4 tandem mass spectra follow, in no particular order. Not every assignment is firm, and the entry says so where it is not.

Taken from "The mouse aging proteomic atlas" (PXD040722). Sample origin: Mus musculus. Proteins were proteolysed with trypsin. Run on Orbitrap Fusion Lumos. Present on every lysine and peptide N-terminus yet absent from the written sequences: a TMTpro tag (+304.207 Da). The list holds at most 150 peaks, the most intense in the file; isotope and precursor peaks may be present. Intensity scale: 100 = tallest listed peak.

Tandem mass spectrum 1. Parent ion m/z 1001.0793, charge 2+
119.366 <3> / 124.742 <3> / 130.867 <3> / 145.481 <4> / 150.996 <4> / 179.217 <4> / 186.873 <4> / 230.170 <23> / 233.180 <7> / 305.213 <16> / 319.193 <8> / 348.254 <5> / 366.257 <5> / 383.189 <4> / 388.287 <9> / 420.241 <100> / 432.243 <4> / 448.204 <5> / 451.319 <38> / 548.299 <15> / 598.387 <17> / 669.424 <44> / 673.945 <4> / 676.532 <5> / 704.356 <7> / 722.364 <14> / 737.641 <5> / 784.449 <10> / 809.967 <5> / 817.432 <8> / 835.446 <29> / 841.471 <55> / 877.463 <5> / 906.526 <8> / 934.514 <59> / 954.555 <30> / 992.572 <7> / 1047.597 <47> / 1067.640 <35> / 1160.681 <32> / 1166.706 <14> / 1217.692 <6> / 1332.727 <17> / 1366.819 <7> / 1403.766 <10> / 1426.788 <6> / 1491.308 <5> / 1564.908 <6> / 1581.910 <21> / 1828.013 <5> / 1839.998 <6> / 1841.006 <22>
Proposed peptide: N(deam)QSSLVLIGDAFK (very strong, 99%)
Chemical formula: C78[13C]14H151N17[15N]4O27
Matched intensity: 78%
Protein: Myomesin 2 (Myom2, Q14BI5)
Location: 1099-1111
Matched peaks: 420.241 [b1] | 934.514 [b6] | 841.471 [y5] | 1047.597 [b7] | 669.424 [y3] | 451.319 [y1] | 1067.640 [y7] | 1160.681 [b8] | 954.555 [y6] | 835.446 [b5] | 1581.910 [y12] | 598.387 [y2] | 1332.727 [b10] | 305.213 [intact tag] | 548.299 [b2] | 722.364 [b4] | 1166.706 [y8] | 784.449 [y4] | 1403.766 [b11] | 817.432 [b5-H2O] | 1366.819 [y10] | 992.572 [parent-NH3++] | 704.356 [b4-H2O] | 1217.692 [b9]

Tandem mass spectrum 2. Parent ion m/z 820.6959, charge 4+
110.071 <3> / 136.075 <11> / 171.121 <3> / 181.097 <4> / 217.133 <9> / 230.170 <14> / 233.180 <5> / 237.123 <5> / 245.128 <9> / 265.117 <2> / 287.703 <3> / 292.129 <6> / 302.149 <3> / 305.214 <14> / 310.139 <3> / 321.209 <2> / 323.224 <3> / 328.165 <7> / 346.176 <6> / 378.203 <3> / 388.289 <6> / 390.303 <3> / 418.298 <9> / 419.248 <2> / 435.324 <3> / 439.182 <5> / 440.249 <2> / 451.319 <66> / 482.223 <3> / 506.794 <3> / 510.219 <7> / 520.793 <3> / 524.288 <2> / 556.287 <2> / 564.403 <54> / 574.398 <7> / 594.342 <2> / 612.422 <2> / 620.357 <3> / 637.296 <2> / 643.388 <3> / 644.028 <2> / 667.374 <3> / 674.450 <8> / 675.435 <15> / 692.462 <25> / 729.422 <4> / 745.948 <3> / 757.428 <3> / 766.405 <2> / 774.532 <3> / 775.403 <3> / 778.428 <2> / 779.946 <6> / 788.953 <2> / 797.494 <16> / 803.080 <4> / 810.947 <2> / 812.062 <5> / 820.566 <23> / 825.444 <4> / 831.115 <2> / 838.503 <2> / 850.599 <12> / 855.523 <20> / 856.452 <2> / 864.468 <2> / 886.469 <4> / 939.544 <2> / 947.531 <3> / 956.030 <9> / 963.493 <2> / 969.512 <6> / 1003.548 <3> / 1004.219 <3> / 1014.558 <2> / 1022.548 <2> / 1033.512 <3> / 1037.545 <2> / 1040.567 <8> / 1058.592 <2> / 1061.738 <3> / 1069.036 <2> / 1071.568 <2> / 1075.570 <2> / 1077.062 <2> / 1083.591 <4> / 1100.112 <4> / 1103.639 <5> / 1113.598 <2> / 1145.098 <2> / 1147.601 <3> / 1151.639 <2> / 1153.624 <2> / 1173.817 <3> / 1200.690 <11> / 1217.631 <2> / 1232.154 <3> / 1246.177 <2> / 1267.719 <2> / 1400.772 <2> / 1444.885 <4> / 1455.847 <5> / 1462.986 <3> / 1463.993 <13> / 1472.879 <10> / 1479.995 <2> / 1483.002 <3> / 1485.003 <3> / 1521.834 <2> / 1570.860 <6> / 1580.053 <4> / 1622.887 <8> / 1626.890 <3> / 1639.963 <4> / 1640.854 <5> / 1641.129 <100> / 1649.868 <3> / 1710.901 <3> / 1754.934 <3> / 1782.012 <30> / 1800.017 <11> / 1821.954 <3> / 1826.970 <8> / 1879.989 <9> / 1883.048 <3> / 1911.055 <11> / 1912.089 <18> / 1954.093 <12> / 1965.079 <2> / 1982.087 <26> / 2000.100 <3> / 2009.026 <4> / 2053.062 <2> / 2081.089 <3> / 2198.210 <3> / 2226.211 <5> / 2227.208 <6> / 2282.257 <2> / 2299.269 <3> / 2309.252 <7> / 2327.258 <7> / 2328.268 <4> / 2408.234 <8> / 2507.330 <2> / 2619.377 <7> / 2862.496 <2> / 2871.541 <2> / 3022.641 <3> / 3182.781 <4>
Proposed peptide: LRPGS(ph)GGEKPPDEAPFTYQLK (strong, 90%)
Chemical formula: C127[13C]21H235N30[15N]6O44P
Matched intensity: 48%
Protein: Titin (Ttn, A2ASS6)
Location: 12880-12900
Matched peaks: 451.319 [y1] | 564.403 [y2] | 1782.012 [b12-H3PO4] | 1982.087 [b14-H3PO4] | 692.462 [y3] | 855.523 [y4] | 797.494 [b5-H3PO4] | 675.435 [y3-NH3] | 305.214 [intact tag] | 136.075 [immonium Y] | 1911.055 [b13-H3PO4] | 1200.690 [y7] | 1472.879 [b9-H3PO4] | 245.128 [int(PF)] | 418.298 [b1] | 217.133 [int(PF-CO)] | 1879.989 [b12] | 956.030 [b13-H3PO4++] | 674.450 [y3-H2O] | 510.219 [int(PPDEA)] | 574.398 [b2] | 328.165 [int(PFT-H2O)] | 2327.258 [b17-H3PO4] | 346.176 [int(PFT)] | 2227.208 [b16-H3PO4 M+1] | 1570.860 [b9] | 292.129 [int(YQ)] | 237.123 [int(TY-CO)] | 2226.211 [b16-H3PO4] | 439.182 [int(PPDE)] | 1103.639 [y6] | 2009.026 [b13] | 2328.268 [b17-H3PO4 M+1] | 287.703 [b2++] | 310.139 [int(PPD)] | 390.303 [a1] | 520.793 [b8-H3PO4++] | 775.403 [b16+++] | 939.544 [y5-NH3] | 1400.772 [y9] | 265.117 [int(TY)] | 637.296 [int(PFTYQ)] | 524.288 [b9+++] | 838.503 [y4-NH3]

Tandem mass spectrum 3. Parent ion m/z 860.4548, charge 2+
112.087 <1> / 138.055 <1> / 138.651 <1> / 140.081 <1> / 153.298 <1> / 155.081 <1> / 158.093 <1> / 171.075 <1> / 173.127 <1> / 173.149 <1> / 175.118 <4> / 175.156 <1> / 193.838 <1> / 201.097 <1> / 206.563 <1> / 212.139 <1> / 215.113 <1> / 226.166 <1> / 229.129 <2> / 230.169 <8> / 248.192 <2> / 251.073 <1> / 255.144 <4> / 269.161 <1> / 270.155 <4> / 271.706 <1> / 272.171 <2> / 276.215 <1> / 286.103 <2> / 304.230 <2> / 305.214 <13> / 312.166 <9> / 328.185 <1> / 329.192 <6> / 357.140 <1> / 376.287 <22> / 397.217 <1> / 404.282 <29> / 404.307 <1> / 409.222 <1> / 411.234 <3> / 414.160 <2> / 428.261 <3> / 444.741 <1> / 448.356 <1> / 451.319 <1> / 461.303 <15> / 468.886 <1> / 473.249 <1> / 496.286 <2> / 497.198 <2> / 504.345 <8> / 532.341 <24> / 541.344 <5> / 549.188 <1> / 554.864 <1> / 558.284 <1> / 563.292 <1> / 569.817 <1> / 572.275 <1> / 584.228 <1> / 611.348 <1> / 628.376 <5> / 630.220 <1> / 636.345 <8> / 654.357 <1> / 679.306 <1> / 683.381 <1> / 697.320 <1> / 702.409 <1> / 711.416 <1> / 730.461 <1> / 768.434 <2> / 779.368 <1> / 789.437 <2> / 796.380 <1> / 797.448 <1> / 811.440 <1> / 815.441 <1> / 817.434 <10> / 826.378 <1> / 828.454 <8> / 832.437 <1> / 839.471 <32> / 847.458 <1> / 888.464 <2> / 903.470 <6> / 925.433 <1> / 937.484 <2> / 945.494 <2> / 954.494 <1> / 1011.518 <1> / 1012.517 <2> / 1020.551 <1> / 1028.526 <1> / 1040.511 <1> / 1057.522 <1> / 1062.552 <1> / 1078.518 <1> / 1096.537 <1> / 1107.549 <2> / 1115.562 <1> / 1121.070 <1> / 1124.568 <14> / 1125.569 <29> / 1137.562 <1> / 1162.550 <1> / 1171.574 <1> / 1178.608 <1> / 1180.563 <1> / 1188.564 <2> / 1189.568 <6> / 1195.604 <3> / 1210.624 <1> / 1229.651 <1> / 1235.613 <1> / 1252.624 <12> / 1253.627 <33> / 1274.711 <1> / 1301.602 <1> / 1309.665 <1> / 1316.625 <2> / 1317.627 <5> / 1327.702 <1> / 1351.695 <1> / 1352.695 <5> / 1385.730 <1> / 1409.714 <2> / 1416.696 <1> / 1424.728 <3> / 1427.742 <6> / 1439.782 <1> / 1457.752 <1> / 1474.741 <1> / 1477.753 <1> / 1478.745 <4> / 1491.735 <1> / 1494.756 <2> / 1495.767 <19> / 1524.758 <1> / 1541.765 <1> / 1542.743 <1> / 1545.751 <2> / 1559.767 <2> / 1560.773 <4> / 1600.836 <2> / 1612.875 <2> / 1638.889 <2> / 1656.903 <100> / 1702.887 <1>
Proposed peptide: VGAP(ox)GDAGM(ox)SIVGPR (moderate, 70%)
Matched peaks: 839.471 [y9-CH4SO] | 404.282 [b1] | 532.341 [b3] | 376.287 [a1] | 461.303 [b2] | 1124.568 [y12-CH4SO] | 305.214 [intact tag] | 1252.624 [y14-CH4SO] | 817.434 [b6] | 312.166 [y3-NH3] | 504.345 [a3] | 828.454 [parent-CH4SO++] | 329.192 [y3] | 903.470 [y9] | 541.344 [y5] | 628.376 [y6] | 175.118 [y1] | 255.144 [y2-NH3] | 428.261 [y4] | 411.234 [y4-NH3] | 1195.604 [y13-CH4SO] | 286.103 [int(P(ox)GD)] | 272.171 [y2] | 945.494 [b8] | 1188.564 [y12] | 414.160 [int(P(ox)GDAG)] | 1316.625 [y14] | 789.437 [a6] | 768.434 [y8-CH4SO] | 954.494 [y10-CH4SO] | 357.140 [int(AP(ox)GD)] | 1115.562 [b10-CH4SO] | 611.348 [y6-NH3] | 112.087 [immonium R-NH3] | 1028.526 [b9-CH4SO] | 702.409 [b5] | 711.416 [y7-CH4SO] | 832.437 [y8] | 1011.518 [y11-CH4SO] | 158.093 [y1-NH3]

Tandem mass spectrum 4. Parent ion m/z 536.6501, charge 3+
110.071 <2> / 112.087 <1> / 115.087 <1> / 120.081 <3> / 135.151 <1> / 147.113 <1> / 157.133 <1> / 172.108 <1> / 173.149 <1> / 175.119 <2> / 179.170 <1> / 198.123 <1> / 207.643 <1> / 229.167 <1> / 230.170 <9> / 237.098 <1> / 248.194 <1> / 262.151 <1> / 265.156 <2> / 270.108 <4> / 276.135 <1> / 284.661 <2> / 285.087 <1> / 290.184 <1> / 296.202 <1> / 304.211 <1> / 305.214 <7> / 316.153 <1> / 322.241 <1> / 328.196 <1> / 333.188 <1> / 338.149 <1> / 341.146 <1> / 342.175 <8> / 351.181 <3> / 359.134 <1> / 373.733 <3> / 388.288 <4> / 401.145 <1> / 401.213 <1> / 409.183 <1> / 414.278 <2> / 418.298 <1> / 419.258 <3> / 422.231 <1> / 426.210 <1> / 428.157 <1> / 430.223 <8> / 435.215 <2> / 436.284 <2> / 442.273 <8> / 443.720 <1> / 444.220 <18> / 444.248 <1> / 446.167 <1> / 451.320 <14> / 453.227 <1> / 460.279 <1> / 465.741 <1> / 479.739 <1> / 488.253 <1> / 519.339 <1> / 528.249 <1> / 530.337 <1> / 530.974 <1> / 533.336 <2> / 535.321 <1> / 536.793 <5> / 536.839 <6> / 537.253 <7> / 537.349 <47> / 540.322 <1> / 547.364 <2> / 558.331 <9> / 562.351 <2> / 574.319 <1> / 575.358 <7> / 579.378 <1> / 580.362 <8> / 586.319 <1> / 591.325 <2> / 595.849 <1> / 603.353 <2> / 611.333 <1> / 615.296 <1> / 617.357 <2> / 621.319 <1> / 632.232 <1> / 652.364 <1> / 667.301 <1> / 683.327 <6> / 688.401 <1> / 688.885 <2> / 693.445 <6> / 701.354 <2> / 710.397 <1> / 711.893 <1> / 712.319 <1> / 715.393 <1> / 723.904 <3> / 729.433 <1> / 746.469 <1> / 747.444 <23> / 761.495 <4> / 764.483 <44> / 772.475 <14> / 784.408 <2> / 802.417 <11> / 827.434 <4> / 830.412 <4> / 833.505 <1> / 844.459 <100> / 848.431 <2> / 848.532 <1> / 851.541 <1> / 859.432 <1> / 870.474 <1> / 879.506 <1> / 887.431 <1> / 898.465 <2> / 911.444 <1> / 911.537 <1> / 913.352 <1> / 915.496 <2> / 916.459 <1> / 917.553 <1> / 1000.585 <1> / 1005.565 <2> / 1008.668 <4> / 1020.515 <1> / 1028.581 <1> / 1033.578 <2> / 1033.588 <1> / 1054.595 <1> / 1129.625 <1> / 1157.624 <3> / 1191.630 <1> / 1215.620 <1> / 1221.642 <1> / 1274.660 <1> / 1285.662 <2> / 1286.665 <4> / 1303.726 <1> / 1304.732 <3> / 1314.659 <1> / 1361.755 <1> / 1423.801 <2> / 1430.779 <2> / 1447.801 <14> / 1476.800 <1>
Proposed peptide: NRPGN(deam)ALEK (very strong, 99%)
Chemical formula: C57[13C]14H120N16[15N]4O21
Matched intensity: 42%
Protein: Cytochrome b-c1 complex subunit 1, mitochondrial (Uqcrc1, Q9CZ13)
Location: 103-111
Matched peaks: 844.459 [b5] | 764.483 [y4] | 451.320 [y1] | 558.331 [b2-NH3] | 580.362 [y2] | 305.214 [intact tag] | 575.358 [b2] | 693.445 [y3] | 270.108 [int(PGN(deam))] | 827.434 [b5-NH3] | 419.258 [b1] | 1157.624 [b8] | 562.351 [y2-H2O] | 547.364 [a2] | 915.496 [b6] | 898.465 [b6-NH3] | 1033.578 [y7] | 341.146 [int(PGN(deam)A)] | 746.469 [y4-H2O] | 112.087 [immonium R-NH3] | 1000.585 [a7] | 879.506 [y5] | 729.433 [b4] | 426.210 [int(RPGN(deam))] | 1028.581 [b7] | 135.151 [tag reporter] | 1129.625 [a8] | 530.974 [parent-NH3+++] | 328.196 [b3-NH3++]